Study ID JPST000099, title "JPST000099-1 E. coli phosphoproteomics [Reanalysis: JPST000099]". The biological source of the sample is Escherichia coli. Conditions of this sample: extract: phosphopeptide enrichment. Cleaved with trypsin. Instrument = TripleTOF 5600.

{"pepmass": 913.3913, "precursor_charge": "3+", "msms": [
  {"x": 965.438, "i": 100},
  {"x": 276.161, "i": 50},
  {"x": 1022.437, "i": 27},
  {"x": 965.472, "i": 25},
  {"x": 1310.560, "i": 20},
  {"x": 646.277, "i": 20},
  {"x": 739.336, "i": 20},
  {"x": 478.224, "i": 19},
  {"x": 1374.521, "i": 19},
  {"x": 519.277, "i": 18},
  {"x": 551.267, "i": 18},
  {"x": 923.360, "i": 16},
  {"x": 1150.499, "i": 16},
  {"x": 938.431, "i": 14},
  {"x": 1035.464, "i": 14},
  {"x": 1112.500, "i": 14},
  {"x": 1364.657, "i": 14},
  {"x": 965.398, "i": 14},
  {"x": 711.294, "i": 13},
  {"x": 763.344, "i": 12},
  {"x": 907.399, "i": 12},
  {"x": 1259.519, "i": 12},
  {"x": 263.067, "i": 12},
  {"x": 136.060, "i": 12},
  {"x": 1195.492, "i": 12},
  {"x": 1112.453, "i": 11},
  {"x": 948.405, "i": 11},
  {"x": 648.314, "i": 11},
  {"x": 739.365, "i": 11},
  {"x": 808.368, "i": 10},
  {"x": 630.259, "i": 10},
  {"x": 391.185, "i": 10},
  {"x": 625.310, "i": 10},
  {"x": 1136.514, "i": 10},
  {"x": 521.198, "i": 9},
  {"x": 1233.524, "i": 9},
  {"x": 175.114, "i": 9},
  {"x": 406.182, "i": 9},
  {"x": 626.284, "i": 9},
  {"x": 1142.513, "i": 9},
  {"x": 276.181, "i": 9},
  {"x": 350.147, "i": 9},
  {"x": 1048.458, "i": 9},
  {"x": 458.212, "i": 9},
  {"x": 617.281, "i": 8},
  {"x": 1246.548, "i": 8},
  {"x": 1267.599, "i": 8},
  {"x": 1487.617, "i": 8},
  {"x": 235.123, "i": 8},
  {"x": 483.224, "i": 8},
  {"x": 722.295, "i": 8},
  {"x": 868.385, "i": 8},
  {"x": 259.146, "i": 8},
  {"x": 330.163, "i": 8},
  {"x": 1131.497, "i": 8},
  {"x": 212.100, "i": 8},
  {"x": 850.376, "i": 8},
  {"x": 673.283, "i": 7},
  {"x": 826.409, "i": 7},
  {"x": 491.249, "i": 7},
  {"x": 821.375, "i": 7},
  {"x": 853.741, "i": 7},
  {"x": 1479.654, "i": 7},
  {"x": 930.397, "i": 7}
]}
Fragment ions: 478.224: y4; 739.336: y6; 868.385: y7; 965.438: y8; 483.224: y8^2; 1112.453: y9; 1259.519: y10; 630.259: y10^2; 1374.521: y11; 1487.617: y12; 350.147: b3; 763.344: b7; 923.360: b8; 1022.437: b9; 1150.499: b10; 626.284: b11^2; 1479.654: b13; 850.376: y7-18; 948.405: y8-17; 1233.524: b11-18; 617.281: b11-18^2; 907.399: precursor-18^3; 406.182: int(PHGN); 648.314: int(PHGNIE)
ID: DPHGNIEC(+57.02)VQTLDM(+15.99)M(+15.99)PENFSDTR
Probability: 99%
Mods: carbamidomethylation on C8, oxidation on M14 and oxidation on M15; Molecular formula: C111H172N32O43S3; Monoisotopic mass: 2737.1418 Da; Mass error: +3.7 ppm; Cleavages seen: 13 of 22; Order taken from the database: D1-H3, G4-E7, N18-F19, S20-R23